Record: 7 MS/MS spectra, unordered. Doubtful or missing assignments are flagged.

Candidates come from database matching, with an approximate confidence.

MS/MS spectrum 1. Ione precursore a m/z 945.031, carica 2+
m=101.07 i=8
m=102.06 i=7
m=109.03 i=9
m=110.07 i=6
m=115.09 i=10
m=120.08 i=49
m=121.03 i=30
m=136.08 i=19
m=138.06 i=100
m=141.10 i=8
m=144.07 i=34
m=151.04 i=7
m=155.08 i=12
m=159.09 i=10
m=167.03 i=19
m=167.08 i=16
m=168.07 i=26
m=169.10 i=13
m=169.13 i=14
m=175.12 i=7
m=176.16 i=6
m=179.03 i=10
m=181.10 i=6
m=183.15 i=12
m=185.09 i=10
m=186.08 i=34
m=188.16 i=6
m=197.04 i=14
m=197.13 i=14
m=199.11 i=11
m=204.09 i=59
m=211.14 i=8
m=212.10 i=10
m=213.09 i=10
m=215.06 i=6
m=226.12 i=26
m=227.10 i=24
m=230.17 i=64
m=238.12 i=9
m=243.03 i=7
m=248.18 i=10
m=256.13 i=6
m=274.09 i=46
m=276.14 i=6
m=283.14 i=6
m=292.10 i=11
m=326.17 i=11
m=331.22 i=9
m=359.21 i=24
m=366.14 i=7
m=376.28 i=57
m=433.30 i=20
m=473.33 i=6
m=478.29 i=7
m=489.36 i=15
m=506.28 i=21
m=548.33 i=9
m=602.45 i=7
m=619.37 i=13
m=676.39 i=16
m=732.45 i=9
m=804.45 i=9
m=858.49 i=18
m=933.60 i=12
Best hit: (tmt)-EFLGLS(ph)PFSLIK(tmt)
ID confidence: 98%
Organism: Homo sapiens
Ions assigned:
m=101.07 i=8 <n/a>
m=102.06 i=7 <imm(E)>
m=109.03 i=9 <n/a>
m=110.07 i=6 <n/a>
m=115.09 i=10 <n/a>
m=120.08 i=49 <imm(F)>
m=121.03 i=30 <n/a>
m=136.08 i=19 <n/a>
m=138.06 i=100 <n/a>
m=141.10 i=8 <n/a>
m=144.07 i=34 <n/a>
m=151.04 i=7 <n/a>
m=155.08 i=12 <n/a>
m=159.09 i=10 <n/a>
m=167.03 i=19 <n/a>
m=167.08 i=16 <n/a>
m=168.07 i=26 <n/a>
m=169.10 i=13 <n/a>
m=169.13 i=14 <n/a>
m=175.12 i=7 <n/a>
m=176.16 i=6 <n/a>
m=179.03 i=10 <n/a>
m=181.10 i=6 <n/a>
m=183.15 i=12 <n/a>
m=185.09 i=10 <n/a>
m=186.08 i=34 <n/a>
m=188.16 i=6 <n/a>
m=197.04 i=14 <n/a>
m=197.13 i=14 <n/a>
m=199.11 i=11 <n/a>
m=204.09 i=59 <n/a>
m=211.14 i=8 <n/a>
m=212.10 i=10 <n/a>
m=213.09 i=10 <n/a>
m=215.06 i=6 <n/a>
m=226.12 i=26 <n/a>
m=227.10 i=24 <n/a>
m=230.17 i=64 <tag ion>
m=238.12 i=9 <n/a>
m=243.03 i=7 <n/a>
m=248.18 i=10 <n/a>
m=256.13 i=6 <n/a>
m=274.09 i=46 <n/a>
m=276.14 i=6 <n/a>
m=283.14 i=6 <n/a>
m=292.10 i=11 <n/a>
m=326.17 i=11 <n/a>
m=331.22 i=9 <a(1)>
m=359.21 i=24 <b(1)>
m=366.14 i=7 <n/a>
m=376.28 i=57 <y(1)>
m=433.30 i=20 <n/a>
m=473.33 i=6 <n/a>
m=478.29 i=7 <a(2)>
m=489.36 i=15 <y(2)>
m=506.28 i=21 <b(2)>
m=548.33 i=9 <n/a>
m=602.45 i=7 <y(3)>
m=619.37 i=13 <b(3)>
m=676.39 i=16 <b(4)>
m=732.45 i=9 <n/a>
m=804.45 i=9 <n/a>
m=858.49 i=18 <b(6)-H3PO4>
m=933.60 i=12 <y(6)>

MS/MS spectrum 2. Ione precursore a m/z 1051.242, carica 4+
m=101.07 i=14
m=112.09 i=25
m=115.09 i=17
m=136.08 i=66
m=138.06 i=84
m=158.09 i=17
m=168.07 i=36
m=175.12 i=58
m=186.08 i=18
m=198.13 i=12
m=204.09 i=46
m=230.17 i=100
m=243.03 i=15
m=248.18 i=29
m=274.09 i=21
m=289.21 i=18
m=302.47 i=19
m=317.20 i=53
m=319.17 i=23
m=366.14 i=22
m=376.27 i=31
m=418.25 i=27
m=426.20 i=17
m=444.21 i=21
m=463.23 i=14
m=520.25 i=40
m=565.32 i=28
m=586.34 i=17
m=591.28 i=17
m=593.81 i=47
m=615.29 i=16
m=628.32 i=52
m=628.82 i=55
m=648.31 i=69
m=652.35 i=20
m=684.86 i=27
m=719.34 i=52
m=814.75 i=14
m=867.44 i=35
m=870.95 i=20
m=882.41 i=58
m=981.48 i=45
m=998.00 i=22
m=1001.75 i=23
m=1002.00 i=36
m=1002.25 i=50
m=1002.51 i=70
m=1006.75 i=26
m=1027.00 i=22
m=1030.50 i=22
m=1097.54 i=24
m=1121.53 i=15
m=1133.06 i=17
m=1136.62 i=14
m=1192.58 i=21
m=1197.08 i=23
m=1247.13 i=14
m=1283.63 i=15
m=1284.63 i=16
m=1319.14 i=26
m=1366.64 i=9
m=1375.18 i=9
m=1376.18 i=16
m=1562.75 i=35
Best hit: not identified

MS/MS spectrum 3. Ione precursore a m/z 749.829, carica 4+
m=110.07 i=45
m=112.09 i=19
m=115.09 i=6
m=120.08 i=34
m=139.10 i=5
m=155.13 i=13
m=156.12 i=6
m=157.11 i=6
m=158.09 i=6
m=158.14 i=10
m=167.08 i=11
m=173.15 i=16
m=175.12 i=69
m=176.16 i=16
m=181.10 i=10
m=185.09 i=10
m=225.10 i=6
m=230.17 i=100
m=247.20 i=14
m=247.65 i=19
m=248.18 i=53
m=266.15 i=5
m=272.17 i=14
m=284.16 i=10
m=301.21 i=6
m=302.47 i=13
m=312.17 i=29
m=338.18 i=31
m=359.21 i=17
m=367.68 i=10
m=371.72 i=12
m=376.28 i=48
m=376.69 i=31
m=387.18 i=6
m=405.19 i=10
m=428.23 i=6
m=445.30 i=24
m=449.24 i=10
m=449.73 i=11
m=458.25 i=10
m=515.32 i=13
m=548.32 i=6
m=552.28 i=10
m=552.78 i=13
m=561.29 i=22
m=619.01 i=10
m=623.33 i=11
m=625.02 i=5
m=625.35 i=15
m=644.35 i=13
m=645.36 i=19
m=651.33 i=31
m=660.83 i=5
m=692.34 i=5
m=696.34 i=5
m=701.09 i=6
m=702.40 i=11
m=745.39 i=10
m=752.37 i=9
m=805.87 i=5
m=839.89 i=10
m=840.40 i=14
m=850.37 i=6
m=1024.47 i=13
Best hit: no peptide assigned

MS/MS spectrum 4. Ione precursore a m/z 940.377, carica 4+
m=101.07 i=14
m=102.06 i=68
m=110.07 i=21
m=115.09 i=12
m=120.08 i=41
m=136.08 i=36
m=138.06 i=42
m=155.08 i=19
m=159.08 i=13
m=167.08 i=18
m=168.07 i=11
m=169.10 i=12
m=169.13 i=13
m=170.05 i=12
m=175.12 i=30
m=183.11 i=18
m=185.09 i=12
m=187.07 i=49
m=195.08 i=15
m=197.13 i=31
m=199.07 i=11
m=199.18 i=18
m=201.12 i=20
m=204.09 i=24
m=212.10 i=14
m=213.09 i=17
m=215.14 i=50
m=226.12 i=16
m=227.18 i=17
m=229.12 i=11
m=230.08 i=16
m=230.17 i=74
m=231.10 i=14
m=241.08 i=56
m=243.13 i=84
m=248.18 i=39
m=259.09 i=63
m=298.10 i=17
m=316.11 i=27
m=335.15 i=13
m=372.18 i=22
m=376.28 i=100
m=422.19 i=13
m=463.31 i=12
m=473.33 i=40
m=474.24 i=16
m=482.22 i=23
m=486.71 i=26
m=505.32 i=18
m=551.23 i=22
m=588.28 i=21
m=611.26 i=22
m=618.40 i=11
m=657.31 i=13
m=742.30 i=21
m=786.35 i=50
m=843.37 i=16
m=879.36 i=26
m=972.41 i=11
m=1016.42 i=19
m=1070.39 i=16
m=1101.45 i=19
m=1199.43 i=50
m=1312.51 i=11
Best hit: (tmt)-EDNS(ph)EGEEILEEVGGDLEEEDDHHMEFC(cam)R selected as M+1
ID confidence: 99%
Organism: Homo sapiens
Ions assigned:
m=101.07 i=14 <n/a>
m=102.06 i=68 <imm(E)>
m=110.07 i=21 <imm(H)>
m=115.09 i=12 <n/a>
m=120.08 i=41 <imm(F)>
m=136.08 i=36 <n/a>
m=138.06 i=42 <n/a>
m=155.08 i=19 <n/a>
m=159.08 i=13 <n/a>
m=167.08 i=18 <n/a>
m=168.07 i=11 <n/a>
m=169.10 i=12 <n/a>
m=169.13 i=13 <n/a>
m=170.05 i=12 <n/a>
m=175.12 i=30 <y(1)>
m=183.11 i=18 <n/a>
m=185.09 i=12 <n/a>
m=187.07 i=49 <n/a>
m=195.08 i=15 <n/a>
m=197.13 i=31 <n/a>
m=199.07 i=11 <n/a>
m=199.18 i=18 <n/a>
m=201.12 i=20 <n/a>
m=204.09 i=24 <n/a>
m=212.10 i=14 <n/a>
m=213.09 i=17 <n/a>
m=215.14 i=50 <n/a>
m=226.12 i=16 <n/a>
m=227.18 i=17 <n/a>
m=229.12 i=11 <n/a>
m=230.08 i=16 <internal GGD>
m=230.17 i=74 <tag ion>
m=231.10 i=14 <n/a>
m=241.08 i=56 <n/a>
m=243.13 i=84 <n/a>
m=248.18 i=39 <n/a>
m=259.09 i=63 <n/a>
m=298.10 i=17 <internal EGE-H2O>
m=316.11 i=27 <internal EGE>
m=335.15 i=13 <y(2)>
m=372.18 i=22 <internal EEI>
m=376.28 i=100 <n/a>
m=422.19 i=13 <n/a>
m=463.31 i=12 <n/a>
m=473.33 i=40 <n/a>
m=474.24 i=16 <b(2)>
m=482.22 i=23 <y(3)>
m=486.71 i=26 <n/a>
m=505.32 i=18 <n/a>
m=551.23 i=22 <n/a>
m=588.28 i=21 <b(3)>
m=611.26 i=22 <y(4)>
m=618.40 i=11 <n/a>
m=657.31 i=13 <b(4)-H3PO4>
m=742.30 i=21 <y(5)>
m=786.35 i=50 <b(5)-H3PO4>
m=843.37 i=16 <b(6)-H3PO4>
m=879.36 i=26 <y(6)>
m=972.41 i=11 <b(7)-H3PO4>
m=1016.42 i=19 <y(7)>
m=1070.39 i=16 <b(7)>
m=1101.45 i=19 <b(8)-H3PO4>
m=1199.43 i=50 <b(8)>
m=1312.51 i=11 <b(9)>

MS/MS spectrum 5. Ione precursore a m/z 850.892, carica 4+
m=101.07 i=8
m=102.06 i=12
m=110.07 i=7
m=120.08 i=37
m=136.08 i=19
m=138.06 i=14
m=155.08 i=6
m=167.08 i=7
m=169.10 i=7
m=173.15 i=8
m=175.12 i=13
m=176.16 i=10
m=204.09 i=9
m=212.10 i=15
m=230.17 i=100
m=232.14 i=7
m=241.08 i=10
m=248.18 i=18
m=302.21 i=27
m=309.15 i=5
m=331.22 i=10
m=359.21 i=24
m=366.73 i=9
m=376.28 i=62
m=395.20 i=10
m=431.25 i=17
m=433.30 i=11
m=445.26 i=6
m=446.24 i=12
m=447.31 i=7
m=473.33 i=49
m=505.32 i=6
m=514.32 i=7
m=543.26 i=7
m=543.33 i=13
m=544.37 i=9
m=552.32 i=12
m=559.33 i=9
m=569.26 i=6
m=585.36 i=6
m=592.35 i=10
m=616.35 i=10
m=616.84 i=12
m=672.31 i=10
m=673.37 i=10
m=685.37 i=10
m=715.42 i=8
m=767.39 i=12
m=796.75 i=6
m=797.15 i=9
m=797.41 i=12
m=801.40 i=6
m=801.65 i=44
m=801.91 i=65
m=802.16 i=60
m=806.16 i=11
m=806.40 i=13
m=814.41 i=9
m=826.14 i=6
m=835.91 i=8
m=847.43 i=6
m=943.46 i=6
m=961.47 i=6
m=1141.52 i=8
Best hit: (tmt)-ESLGS(ph)EEES(ph)GK(tmt)DWDELEEEARK(tmt) selected as M+1
ID confidence: 99%
Organism: Homo sapiens
Ions assigned:
m=101.07 i=8 <n/a>
m=102.06 i=12 <imm(E)>
m=110.07 i=7 <n/a>
m=120.08 i=37 <n/a>
m=136.08 i=19 <n/a>
m=138.06 i=14 <n/a>
m=155.08 i=6 <n/a>
m=167.08 i=7 <n/a>
m=169.10 i=7 <n/a>
m=173.15 i=8 <n/a>
m=175.12 i=13 <n/a>
m=176.16 i=10 <n/a>
m=204.09 i=9 <n/a>
m=212.10 i=15 <n/a>
m=230.17 i=100 <tag ion>
m=232.14 i=7 <n/a>
m=241.08 i=10 <n/a>
m=248.18 i=18 <n/a>
m=302.21 i=27 <y(3)^2>
m=309.15 i=5 <n/a>
m=331.22 i=10 <a(1)>
m=359.21 i=24 <b(1)>
m=366.73 i=9 <y(4)^2>
m=376.28 i=62 <y(1)>
m=395.20 i=10 <n/a>
m=431.25 i=17 <y(5)^2>
m=433.30 i=11 <n/a>
m=445.26 i=6 <n/a>
m=446.24 i=12 <b(2)>
m=447.31 i=7 <n/a>
m=473.33 i=49 <n/a>
m=505.32 i=6 <n/a>
m=514.32 i=7 <n/a>
m=543.26 i=7 <n/a>
m=543.33 i=13 <n/a>
m=544.37 i=9 <n/a>
m=552.32 i=12 <y(7)^2>
m=559.33 i=9 <b(3)>
m=569.26 i=6 <n/a>
m=585.36 i=6 <n/a>
m=592.35 i=10 <n/a>
m=616.35 i=10 <b(4)>
m=616.84 i=12 <y(8)^2>
m=672.31 i=10 <n/a>
m=673.37 i=10 <n/a>
m=685.37 i=10 <b(5)-H3PO4>
m=715.42 i=8 <y(4)-NH3>
m=767.39 i=12 <y(10)^2>
m=796.75 i=6 <n/a>
m=797.15 i=9 <n/a>
m=797.41 i=12 <n/a>
m=801.40 i=6 <n/a>
m=801.65 i=44 <n/a>
m=801.91 i=65 <n/a>
m=802.16 i=60 <n/a>
m=806.16 i=11 <n/a>
m=806.40 i=13 <n/a>
m=814.41 i=9 <b(6)-H3PO4>
m=826.14 i=6 <precursor-H3PO4^4>
m=835.91 i=8 <n/a>
m=847.43 i=6 <n/a>
m=943.46 i=6 <b(7)-H3PO4>
m=961.47 i=6 <n/a>
m=1141.52 i=8 <n/a>

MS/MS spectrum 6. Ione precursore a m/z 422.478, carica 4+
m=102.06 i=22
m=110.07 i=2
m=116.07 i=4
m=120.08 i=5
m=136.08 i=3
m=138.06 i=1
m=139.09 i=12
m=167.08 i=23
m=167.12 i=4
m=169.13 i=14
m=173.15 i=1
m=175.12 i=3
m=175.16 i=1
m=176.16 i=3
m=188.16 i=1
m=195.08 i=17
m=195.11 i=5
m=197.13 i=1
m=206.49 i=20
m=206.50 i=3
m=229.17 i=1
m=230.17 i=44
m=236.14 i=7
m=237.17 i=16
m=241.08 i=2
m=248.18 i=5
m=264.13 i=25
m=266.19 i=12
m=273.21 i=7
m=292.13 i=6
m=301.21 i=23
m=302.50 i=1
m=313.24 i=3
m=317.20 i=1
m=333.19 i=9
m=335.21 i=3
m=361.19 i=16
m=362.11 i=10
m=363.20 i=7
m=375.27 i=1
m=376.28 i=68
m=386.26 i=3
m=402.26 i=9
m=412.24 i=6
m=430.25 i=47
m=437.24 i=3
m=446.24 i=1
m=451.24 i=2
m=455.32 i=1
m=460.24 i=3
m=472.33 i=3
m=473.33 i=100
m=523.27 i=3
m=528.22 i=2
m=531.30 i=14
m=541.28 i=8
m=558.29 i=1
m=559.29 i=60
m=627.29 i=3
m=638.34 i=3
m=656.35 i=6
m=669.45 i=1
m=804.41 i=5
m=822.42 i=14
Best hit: (tmt)-AEEPPS(ph)PPVPK(tmt) selected as M+1
ID confidence: 99%
Organism: Homo sapiens
Ions assigned:
m=102.06 i=22 <imm(E)>
m=110.07 i=2 <n/a>
m=116.07 i=4 <n/a>
m=120.08 i=5 <n/a>
m=136.08 i=3 <n/a>
m=138.06 i=1 <n/a>
m=139.09 i=12 <n/a>
m=167.08 i=23 <n/a>
m=167.12 i=4 <internal PP-CO>
m=169.13 i=14 <internal PV-CO>
m=173.15 i=1 <n/a>
m=175.12 i=3 <n/a>
m=175.16 i=1 <n/a>
m=176.16 i=3 <n/a>
m=188.16 i=1 <n/a>
m=195.08 i=17 <n/a>
m=195.11 i=5 <internal PP>
m=197.13 i=1 <internal PV>
m=206.49 i=20 <n/a>
m=206.50 i=3 <n/a>
m=229.17 i=1 <n/a>
m=230.17 i=44 <tag ion>
m=236.14 i=7 <n/a>
m=237.17 i=16 <y(2)^2>
m=241.08 i=2 <n/a>
m=248.18 i=5 <n/a>
m=264.13 i=25 <n/a>
m=266.19 i=12 <n/a>
m=273.21 i=7 <a(1)>
m=292.13 i=6 <n/a>
m=301.21 i=23 <b(1)>
m=302.50 i=1 <n/a>
m=313.24 i=3 <n/a>
m=317.20 i=1 <n/a>
m=333.19 i=9 <n/a>
m=335.21 i=3 <n/a>
m=361.19 i=16 <n/a>
m=362.11 i=10 <internal PPS(ph)>
m=363.20 i=7 <n/a>
m=375.27 i=1 <n/a>
m=376.28 i=68 <y(1)>
m=386.26 i=3 <n/a>
m=402.26 i=9 <a(2)>
m=412.24 i=6 <b(2)-H2O>
m=430.25 i=47 <b(2)>
m=437.24 i=3 <n/a>
m=446.24 i=1 <n/a>
m=451.24 i=2 <n/a>
m=455.32 i=1 <y(2)-H2O>
m=460.24 i=3 <n/a>
m=472.33 i=3 <n/a>
m=473.33 i=100 <y(2)>
m=523.27 i=3 <n/a>
m=528.22 i=2 <n/a>
m=531.30 i=14 <a(3)>
m=541.28 i=8 <b(3)-H2O>
m=558.29 i=1 <n/a>
m=559.29 i=60 <b(3)>
m=627.29 i=3 <n/a>
m=638.34 i=3 <b(4)-H2O>
m=656.35 i=6 <b(4)>
m=669.45 i=1 <y(4)>
m=804.41 i=5 <n/a>
m=822.42 i=14 <b(6)-H3PO4>

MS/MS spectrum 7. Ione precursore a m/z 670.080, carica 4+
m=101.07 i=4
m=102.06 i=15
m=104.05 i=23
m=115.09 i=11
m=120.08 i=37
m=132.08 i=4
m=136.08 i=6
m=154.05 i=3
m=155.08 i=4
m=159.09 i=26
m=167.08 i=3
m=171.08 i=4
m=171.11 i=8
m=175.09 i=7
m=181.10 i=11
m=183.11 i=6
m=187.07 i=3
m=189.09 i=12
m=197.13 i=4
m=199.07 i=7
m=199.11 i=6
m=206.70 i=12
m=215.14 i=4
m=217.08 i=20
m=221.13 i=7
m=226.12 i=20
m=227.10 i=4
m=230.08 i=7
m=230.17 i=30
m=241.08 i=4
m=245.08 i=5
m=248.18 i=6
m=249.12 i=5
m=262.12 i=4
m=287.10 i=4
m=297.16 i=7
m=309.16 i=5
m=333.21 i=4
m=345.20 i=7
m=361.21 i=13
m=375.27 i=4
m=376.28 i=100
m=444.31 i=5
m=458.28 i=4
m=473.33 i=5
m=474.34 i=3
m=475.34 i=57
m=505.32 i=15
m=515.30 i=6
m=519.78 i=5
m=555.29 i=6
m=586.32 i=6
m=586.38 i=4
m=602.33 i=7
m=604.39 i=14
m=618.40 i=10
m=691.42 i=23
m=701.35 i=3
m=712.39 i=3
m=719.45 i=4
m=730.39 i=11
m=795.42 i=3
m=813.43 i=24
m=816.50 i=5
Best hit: unknown

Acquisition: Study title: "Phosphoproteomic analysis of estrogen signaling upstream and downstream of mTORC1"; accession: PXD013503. The biological material was derived from Homo sapiens. Cells digested with trypsin, TMT-labelled, phosphopeptide-enriched and fractionated; LC-MS/MS on a Q Exactive. Instrument = Q Exactive.